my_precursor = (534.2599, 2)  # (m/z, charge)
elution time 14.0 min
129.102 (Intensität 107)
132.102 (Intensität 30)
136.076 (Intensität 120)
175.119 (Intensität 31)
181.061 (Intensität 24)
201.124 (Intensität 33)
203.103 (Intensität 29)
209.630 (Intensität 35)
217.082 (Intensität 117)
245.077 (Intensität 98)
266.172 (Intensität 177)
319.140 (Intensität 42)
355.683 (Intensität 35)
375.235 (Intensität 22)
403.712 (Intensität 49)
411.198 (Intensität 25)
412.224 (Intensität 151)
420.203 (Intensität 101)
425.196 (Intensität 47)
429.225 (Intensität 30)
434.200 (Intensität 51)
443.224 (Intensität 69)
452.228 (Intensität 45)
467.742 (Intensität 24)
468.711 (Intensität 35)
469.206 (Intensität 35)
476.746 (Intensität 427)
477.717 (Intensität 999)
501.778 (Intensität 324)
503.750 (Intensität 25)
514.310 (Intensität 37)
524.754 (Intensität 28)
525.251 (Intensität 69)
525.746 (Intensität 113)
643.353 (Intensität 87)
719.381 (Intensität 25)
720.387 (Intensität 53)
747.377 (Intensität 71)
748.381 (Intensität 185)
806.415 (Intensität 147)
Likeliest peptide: DEYERRSL
Estimated confidence: 99%
Lower-ranked matches: none
Formula: C44H70N14O17
Monoisotopic mass: 1066.5043 Da
Bond coverage: 6 of 7
Source protein: Msx2-interacting protein (SPEN, Q96T58)
Observed mass: 1066.505 Da
Fragment assignments: 132.102 [y1] | 375.235 [y3] | 266.172 [y4^2+] | 412.224 [y6^2+] | 476.746 [y7^2+] | 245.077 [b2] | 425.196 [b6^2+] | 468.711 [b7^2+] | 201.124 [y2-H2O] | 514.310 [y4-NH3] | 643.353 [y5-NH3] | 806.415 [y6-NH3] | 403.712 [y6-NH3^2+] | 467.742 [y7-H2O^2+] | 217.082 [a2] | 525.251 [precursor-H2O^2+] | 525.746 [precursor-NH3^2+] | 136.076 [Y immonium]

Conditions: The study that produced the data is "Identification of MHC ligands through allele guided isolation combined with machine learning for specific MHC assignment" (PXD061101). The specimen is from Homo sapiens. The sample: strain: LP-1; material: cell line MHC class I immunopeptides; extract: sequential acetonitrile elution (mix). The peptides were not produced by a protease digestion step. Acquired on Q Exactive with HCD.